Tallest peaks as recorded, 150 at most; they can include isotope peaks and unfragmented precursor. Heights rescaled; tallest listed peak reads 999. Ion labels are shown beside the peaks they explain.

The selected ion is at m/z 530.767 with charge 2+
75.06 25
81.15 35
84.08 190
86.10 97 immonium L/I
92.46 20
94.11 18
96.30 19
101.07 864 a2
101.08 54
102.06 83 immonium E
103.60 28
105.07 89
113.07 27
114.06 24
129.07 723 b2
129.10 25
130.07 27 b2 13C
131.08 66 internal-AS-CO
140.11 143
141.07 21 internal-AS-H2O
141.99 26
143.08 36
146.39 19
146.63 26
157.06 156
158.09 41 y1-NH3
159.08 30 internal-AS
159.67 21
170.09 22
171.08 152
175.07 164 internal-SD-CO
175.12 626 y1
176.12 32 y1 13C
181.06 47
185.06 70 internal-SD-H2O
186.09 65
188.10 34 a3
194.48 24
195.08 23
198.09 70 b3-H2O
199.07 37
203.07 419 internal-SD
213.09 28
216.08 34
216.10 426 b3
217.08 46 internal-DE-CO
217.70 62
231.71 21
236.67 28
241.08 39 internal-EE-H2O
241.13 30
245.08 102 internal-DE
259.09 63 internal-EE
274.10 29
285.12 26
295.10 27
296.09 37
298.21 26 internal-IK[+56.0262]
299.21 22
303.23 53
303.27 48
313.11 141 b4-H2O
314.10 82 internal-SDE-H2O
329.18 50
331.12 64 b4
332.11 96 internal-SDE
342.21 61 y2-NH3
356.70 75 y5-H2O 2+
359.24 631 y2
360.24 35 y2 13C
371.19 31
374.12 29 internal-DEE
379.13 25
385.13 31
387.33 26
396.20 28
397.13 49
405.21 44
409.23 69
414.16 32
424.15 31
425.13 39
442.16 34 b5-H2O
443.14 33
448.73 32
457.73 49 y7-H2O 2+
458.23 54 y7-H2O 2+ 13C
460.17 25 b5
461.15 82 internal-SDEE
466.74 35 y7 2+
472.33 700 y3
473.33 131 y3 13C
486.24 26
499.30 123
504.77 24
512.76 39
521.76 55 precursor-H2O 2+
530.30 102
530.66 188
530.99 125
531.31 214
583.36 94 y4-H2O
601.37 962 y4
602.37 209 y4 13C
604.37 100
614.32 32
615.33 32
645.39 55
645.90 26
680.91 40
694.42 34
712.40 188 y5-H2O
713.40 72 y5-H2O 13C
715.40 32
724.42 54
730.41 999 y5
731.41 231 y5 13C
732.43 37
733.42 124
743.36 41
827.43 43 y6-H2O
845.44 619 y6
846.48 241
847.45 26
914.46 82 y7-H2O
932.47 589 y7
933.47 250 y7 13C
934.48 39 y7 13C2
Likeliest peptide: GASDEEIK[+56.0262]R, probability 0.90
Modifications: propionylation on K8
Chemical formula: C43H73N13O18
Monoisotopic mass: 1059.5197 Da
Matched intensity: 73%
Backbone bonds with an ion: 7 of 8
From protein: DnaJ homolog subfamily B member 1 (DNAJB1, P25685)
Position in protein: 14-22
Organism: Homo sapiens
Residues whose order the peaks leave open: G1-A2

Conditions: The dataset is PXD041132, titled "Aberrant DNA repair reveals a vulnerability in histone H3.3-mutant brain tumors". The sample analysed here came from Homo sapiens. Sample conditions: strain: U2OS; material: cells (histone gel bands from total extract). Protein digestion was performed with trypsin. The instrument in this experiment was Q Exactive HF; ions were fragmented by HCD.